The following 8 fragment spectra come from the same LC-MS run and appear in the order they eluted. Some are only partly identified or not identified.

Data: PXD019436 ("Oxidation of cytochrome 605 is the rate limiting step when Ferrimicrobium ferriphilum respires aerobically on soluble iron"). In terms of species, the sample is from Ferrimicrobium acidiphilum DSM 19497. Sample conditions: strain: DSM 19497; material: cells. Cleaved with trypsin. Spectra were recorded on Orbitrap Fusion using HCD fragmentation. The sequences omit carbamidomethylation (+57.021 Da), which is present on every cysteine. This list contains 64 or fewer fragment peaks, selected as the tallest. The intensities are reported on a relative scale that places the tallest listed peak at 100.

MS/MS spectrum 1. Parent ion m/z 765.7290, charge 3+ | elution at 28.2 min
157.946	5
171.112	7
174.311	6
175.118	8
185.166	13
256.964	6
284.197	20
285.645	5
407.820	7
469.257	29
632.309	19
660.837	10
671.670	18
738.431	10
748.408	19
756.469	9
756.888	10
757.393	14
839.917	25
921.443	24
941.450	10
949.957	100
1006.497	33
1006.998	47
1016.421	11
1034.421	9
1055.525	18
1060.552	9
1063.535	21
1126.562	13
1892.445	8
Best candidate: VAIIGYGSQ[Deamidated]GHAHALNLSDSGVK 0.25 or VAIIGYGSQGHAHALN[Deamidated]LSDSGVK 0.20
The doubt is over which residue is modified.
Peak assignments for the leading candidate:
| m/z | ion |
|---|---|
| 949.96 | y19++ |
| 1007.00 | y20++ isotope |
| 1006.50 | y20++ |
| 839.92 | y17++ |
| 921.44 | y18++ |
| 284.20 | b3 |
| 941.45 | y19-NH3++ |
| 171.11 | b2 |

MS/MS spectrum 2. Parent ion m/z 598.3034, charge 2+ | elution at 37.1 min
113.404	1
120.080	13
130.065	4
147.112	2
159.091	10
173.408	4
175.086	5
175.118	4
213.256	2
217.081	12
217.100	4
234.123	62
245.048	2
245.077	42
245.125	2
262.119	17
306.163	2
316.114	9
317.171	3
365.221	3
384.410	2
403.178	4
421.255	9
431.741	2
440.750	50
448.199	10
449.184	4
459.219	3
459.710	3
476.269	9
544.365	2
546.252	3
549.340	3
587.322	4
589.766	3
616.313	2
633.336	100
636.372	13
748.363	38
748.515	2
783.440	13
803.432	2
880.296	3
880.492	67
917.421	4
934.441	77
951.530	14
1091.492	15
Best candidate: DEAPFSALAFK 0.99
Cleavages seen: 7 of 10
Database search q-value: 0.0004
Species: Ferrimicrobium acidiphilum
Order not fixed by the main ion series: D1-E2, A7-L8, A9-F10
Peak assignments:
| m/z | ion |
|---|---|
| 880.49 | y8 |
| 440.75 | y8++ |
| 245.08 | b2 |
| 951.53 | y9 |
| 120.08 | immonium F |
| 783.44 | y7 |
| 636.37 | y6 |
| 217.08 | a2 |
| 316.11 | b3 |
| 476.27 | y9++ |
| 587.32 | internal-PFSALA |
| 549.34 | y5 |
| 365.22 | y3 |
| 147.11 | y1 |
| 431.74 | y8-H2O++ |

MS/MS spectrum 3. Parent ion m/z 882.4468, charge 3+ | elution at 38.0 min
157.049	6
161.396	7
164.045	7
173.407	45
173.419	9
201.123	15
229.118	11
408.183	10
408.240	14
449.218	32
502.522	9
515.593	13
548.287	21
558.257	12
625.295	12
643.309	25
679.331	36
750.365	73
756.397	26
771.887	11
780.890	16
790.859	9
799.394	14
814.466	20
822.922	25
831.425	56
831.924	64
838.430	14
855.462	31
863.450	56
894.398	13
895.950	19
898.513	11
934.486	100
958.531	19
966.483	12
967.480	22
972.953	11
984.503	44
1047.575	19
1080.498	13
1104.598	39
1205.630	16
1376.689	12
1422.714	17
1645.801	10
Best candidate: VN[Deamidated]QNSVIVEPTSGNTGIALAMVCAAK 0.40 or VNQN[Deamidated]SVIVEPTSGNTGIALAMVCAAK 0.35 or VNQ[Deamidated]NSVIVEPTSGNTGIALAMVCAAK 0.20
The doubt is over which residue is modified.
Species: Ferrimicrobium acidiphilum
Peak assignments for the leading candidate:
| m/z | ion |
|---|---|
| 934.49 | y9 |
| 750.37 | y7 |
| 831.92 | y17++ isotope |
| 863.45 | y8 |
| 831.43 | y17++ |
| 984.50 | b9 |
| 1104.60 | y11 |
| 679.33 | y6 |
| 449.22 | y4 |
| 855.46 | b8 |
| 756.40 | b7 |
| 822.92 | y17-NH3++ |
| 643.31 | b6 |
| 967.48 | b9-NH3 |
| 548.29 | y5 |
| 1047.58 | y10 |
| 895.95 | y18++ |
| 1422.71 | b14-H2O |
| 1205.63 | y12 |
| 201.12 | y2-NH3 |
| 838.43 | b8-NH3 |
| 558.26 | internal-PTSGNT |
| 625.30 | b6-H2O |
| 966.48 | b9-H2O |
| 1376.69 | y14 |
| 229.12 | internal-VE |

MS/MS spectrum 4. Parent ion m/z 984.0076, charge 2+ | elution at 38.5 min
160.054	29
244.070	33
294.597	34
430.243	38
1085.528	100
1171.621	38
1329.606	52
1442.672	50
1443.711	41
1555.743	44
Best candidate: ANLLLLDEPTNN[Deamidated]LDPASR 0.50 or ANLLLLDEPTN[Deamidated]NLDPASR 0.35
The doubt is over which residue is modified.
Species: Ferrimicrobium acidiphilum
Peak assignments for the leading candidate:
| m/z | ion |
|---|---|
| 1085.53 | y10 |
| 1329.61 | y12 |
| 1442.67 | y13 |
| 1555.74 | y14 |
| 430.24 | y4 |

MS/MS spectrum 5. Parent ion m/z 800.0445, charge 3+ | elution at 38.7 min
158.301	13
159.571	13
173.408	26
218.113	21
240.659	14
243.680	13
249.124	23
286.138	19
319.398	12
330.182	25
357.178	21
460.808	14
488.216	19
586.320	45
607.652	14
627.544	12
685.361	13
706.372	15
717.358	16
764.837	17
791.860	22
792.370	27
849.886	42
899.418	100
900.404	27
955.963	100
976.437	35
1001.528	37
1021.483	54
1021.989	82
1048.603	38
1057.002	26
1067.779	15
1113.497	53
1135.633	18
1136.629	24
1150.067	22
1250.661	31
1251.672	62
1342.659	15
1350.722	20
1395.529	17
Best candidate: GDLAMLVDEN[Deamidated]LIHGSDSPASAER 0.85
Cleavages seen: 9 of 22
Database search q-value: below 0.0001
Species: Ferrimicrobium acidiphilum
Order not fixed by the main ion series: G1-L3, E9-I12, G14-D16, S17-R23
Peak assignments:
| m/z | ion |
|---|---|
| 955.96 | y18++ |
| 899.42 | y17++ |
| 1021.99 | y19++ isotope |
| 1021.48 | y19++ |
| 1113.50 | y11 |
| 849.89 | y16++ |
| 976.44 | y10 |
| 792.37 | y15++ |
| 1057.00 | y20++ |
| 357.18 | b4 |
| 488.22 | b5 |
| 286.14 | b3 |
| 717.36 | y7 |

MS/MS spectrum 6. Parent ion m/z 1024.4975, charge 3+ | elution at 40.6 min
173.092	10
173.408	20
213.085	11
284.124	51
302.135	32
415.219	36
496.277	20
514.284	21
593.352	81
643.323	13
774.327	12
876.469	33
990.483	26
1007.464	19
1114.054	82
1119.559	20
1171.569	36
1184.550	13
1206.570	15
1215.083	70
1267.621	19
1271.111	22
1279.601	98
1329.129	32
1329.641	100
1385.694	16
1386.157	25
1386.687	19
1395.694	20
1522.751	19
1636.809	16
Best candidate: ATELVESDPTYVMLQQFENPAN[Deamidated]PAIHR 0.85
Cleavages seen: 12 of 26
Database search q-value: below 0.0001
Species: Ferrimicrobium acidiphilum
Order not fixed by the main ion series: A1-T2, P9-Y11, V12-L14, Q15-F17, E18-N19, P20-N22, P23-R27
Peak assignments:
| m/z | ion |
|---|---|
| 1329.64 | y23++ isotope |
| 1279.60 | y22++ |
| 1114.05 | y19++ |
| 593.35 | y5 |
| 1215.08 | y21++ |
| 284.12 | b3-H2O |
| 1171.57 | y20++ |
| 415.22 | b4 |
| 876.47 | y8 |
| 1329.13 | y23++ |
| 302.14 | b3 |
| 1271.11 | y22-NH3++ |
| 514.28 | b5 |
| 1119.56 | y10 |
| 496.28 | b5-H2O |
| 1522.75 | y13 |
| 1385.69 | y24++ |
| 1206.57 | b11 |
| 643.32 | b6 |
| 173.09 | b2 |

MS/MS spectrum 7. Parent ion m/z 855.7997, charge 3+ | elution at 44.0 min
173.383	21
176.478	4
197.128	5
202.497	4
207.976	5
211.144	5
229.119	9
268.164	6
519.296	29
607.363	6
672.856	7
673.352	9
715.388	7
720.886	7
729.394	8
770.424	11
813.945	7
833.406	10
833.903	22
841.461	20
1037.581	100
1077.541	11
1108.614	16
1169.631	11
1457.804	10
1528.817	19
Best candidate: VETAQSGHPGLPLGLAPVAYTLFAR 0.90
Cleavages seen: 8 of 24
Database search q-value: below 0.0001
Species: Ferrimicrobium acidiphilum
Order not fixed by the main ion series: V1-E2, T3-L11, P12-G14, P17-V18, T21-R25
Peak assignments:
| m/z | ion |
|---|---|
| 1037.58 | y9 |
| 519.30 | y9++ |
| 841.46 | y7 |
| 1528.82 | b16 |
| 1108.61 | y10 |
| 1077.54 | b11 |
| 770.42 | y6 |
| 229.12 | b2 |
| 673.35 | b14++ isotope |
| 729.39 | b15++ |
| 720.89 | b15-NH3++ |
| 672.86 | b14++ |
| 268.16 | internal-PGL |
| 607.36 | y5 |
| 197.13 | internal-PV |
| 211.14 | internal-LP |

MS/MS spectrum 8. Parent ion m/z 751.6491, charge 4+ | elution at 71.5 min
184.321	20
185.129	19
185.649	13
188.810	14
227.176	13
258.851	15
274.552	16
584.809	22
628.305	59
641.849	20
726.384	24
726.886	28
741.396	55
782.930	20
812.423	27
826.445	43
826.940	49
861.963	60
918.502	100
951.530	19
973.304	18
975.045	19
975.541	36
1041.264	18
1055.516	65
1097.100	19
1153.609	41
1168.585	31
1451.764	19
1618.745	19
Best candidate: RAN[Deamidated]DVAIADQLLASIGQISDIFWETKK 0.85
Cleavages seen: 11 of 26
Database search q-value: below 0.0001
Species: Ferrimicrobium acidiphilum
Order not fixed by the main ion series: R1-A6, D9-Q10, G16-I18, S19-D20, I21-K27
Peak assignments:
| m/z | ion |
|---|---|
| 918.50 | y16++ |
| 1055.52 | b10 |
| 861.96 | y15++ |
| 628.31 | b6 |
| 741.40 | b7 |
| 826.94 | y14++ isotope |
| 826.45 | y14++ |
| 1153.61 | y9 |
| 975.54 | y17++ isotope |
| 1168.59 | b11 |
| 726.89 | y12++ isotope |
| 812.42 | b8 |
| 726.38 | y12++ |
| 584.81 | b11++ |
| 782.93 | y13++ |
| 951.53 | y7 |
| 1451.76 | y12 |
| 185.13 | internal-AI |
| 975.05 | y17++ |
| 227.18 | internal-LL |